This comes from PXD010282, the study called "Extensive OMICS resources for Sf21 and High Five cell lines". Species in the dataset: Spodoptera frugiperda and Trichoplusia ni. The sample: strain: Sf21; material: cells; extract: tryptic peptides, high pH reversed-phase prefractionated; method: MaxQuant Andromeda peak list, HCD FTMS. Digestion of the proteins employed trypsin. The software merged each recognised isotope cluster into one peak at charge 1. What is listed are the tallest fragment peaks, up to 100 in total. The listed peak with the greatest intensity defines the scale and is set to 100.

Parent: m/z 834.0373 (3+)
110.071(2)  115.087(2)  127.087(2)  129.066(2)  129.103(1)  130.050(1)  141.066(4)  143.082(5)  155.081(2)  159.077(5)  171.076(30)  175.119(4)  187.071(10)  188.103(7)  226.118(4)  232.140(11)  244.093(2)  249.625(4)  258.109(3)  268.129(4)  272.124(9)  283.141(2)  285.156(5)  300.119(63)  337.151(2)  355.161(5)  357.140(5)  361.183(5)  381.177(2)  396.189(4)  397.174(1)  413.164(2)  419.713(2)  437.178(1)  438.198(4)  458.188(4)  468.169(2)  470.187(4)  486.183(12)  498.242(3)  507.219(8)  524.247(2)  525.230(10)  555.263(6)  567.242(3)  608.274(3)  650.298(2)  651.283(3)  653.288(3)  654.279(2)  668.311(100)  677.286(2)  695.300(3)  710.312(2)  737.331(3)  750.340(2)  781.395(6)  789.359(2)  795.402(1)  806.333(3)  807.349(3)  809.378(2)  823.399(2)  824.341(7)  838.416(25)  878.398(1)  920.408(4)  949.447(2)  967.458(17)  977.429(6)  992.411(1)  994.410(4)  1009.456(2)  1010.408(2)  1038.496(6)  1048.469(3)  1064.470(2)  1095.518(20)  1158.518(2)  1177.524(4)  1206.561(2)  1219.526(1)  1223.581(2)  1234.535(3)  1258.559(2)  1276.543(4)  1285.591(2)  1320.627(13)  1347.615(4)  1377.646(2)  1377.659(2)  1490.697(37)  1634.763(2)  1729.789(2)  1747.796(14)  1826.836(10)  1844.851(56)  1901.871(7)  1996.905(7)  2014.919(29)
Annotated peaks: 175.119 [y1] | 232.140 [y2] | 361.183 [y3] | 498.242 [y4] | 249.625 [y4^2] | 555.263 [y5] | 668.311 [y6] | 781.395 [y7] | 838.416 [y8] | 419.713 [y8^2] | 967.458 [y9] | 1038.496 [y10] | 1095.518 [y11] | 1223.581 [y12] | 1320.627 [y13] | 1377.646 [y14] | 1490.697 [y15] | 1634.763 [y17] | 1747.796 [y18] | 1844.851 [y19] | 1901.871 [y20] | 2014.919 [y21] | 187.071 [b2] | 300.119 [b3] | 357.140 [b4] | 486.183 [b5] | 1010.408 [b11] | 650.298 [y6-H2O] | 651.283 [y6-NH3] | 949.447 [y9-H2O] | 1729.789 [y18-H2O] | 1826.836 [y19-H2O] | 1996.905 [y21-H2O] | 468.169 [b5-H2O] | 159.077 [a2] | 272.124 [a3] | 458.188 [a5] | 127.087 [internal GP-CO] | 129.066 [internal GA] | 143.082 [internal P(ox)G-CO] | 155.081 [internal GP] | 171.076 [internal P(ox)G] | 226.118 [internal PQ] | 258.109 [internal P(ox)GS] | 268.129 [internal P(ox)GP] | 283.141 [internal GPQ] | 355.161 [internal PP(ox)GS] | 381.177 [internal P(ox)GPP(ox)] | 396.189 [internal P(ox)GPQ] | 397.174 [internal EP(ox)GP] | 413.164 [internal P(ox)GEP(ox)] | 437.178 [internal P(ox)GHE] | 438.198 [internal P(ox)GPP(ox)G] | 470.187 [internal P(ox)GEP(ox)G] | 524.247 [internal P(ox)GPQGA] | 525.230 [internal P(ox)GPP(ox)GS] | 567.242 [internal P(ox)GEP(ox)GP] | 110.071 [Imm-H]
Call: GEP(ox)GEP(ox)GPP(ox)GSP(ox)GPQGAEGLP(ox)GHEGR (good, 85%); alternatively none of these (speculative, 15%)
Chemical formula: C102H154N32O42 | Residues whose order the peaks leave open: G1-E2, G10-S11